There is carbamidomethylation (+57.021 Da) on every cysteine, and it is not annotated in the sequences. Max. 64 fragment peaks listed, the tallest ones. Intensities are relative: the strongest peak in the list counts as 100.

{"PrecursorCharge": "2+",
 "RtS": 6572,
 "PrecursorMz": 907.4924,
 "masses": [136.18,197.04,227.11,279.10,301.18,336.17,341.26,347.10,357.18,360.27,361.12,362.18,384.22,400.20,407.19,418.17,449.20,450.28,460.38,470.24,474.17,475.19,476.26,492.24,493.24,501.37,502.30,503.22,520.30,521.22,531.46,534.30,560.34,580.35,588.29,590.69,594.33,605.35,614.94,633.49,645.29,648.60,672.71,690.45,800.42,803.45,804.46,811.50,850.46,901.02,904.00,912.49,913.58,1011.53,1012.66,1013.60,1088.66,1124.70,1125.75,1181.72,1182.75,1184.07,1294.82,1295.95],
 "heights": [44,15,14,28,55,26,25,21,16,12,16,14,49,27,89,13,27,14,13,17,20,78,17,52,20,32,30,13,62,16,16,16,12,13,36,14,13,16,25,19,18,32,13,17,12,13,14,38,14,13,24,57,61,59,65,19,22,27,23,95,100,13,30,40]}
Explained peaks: 301.18 is y3 +GPK | 400.20 is y4 +V | 501.37 is y5 +T | 811.50 is y7 +YF | 912.49 is y8 +T | 1011.53 is y9 +V | 1124.70 is y10 +L | 1181.72 is y11 +G | 1294.82 is y12 +L | 407.19 is b4 | 520.30 is b5 +L | 633.49 is b6 +L | 690.45 is b7 +G | 803.45 is b8 +L | 227.11 is y2-NH3 | 605.35 is a6 | 136.18 is immonium Y | 521.22 is b5 M+1 | 1125.75 is y10 M+1
Candidate peptides:
- AGYDLLGLVTYFTVGPK (0.99)
Modified residues: none | Chemical formula: C87H132N18O24 | Precursor error: +2.2 ppm | Intensity explained: 39% | Bond coverage: 10 of 16 | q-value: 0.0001

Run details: Taxonomy: Methylorubrum extorquens PA1. Sample conditions: strain: PA1; material: bacterial cells. Digestion was done with trypsin. MS instrument: Orbitrap Fusion | fragmentation: HCD. Fragments were measured at unit resolution, so match them within 0.5 m/z.